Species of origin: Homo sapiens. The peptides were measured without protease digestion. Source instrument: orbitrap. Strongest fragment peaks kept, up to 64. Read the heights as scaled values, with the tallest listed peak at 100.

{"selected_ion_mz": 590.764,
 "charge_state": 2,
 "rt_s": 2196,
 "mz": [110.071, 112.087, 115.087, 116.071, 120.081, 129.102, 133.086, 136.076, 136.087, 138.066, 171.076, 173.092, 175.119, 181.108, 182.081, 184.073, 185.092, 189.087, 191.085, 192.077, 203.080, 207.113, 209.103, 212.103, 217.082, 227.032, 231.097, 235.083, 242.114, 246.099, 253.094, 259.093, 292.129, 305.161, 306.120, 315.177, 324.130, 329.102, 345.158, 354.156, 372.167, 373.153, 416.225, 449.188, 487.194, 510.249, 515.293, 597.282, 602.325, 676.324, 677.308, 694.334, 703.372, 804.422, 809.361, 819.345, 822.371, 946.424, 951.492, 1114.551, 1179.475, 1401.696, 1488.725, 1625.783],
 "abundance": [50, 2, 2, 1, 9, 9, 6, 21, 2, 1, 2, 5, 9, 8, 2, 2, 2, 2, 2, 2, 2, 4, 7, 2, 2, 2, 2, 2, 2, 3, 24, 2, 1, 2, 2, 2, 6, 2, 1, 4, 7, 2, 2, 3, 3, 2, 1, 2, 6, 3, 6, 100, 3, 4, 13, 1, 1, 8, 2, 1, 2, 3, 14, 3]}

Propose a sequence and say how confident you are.
YAHDPSGMFR
Confidence: 0.99

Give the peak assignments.
- 175.119: y1
- 510.249: y4
- 597.282: y5
- 694.334: y6
- 809.361: y7
- 946.424: y8
- 372.167: b3
- 487.194: b4
- 305.161: y2-17
- 676.324: y6-18
- 677.308: y6-17
- 354.156: b3-18
- 207.113: a2
- 181.108: internal AH-28
- 185.092: internal PS
- 209.103: internal AH
- 242.114: internal PSG
- 253.094: internal HD
- 324.130: internal AHD
- 373.153: internal PSGM
- 110.071: imm H
- 112.087: imm R-17
- 120.081: imm F
- 136.076: imm Y

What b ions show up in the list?
b3 and b4.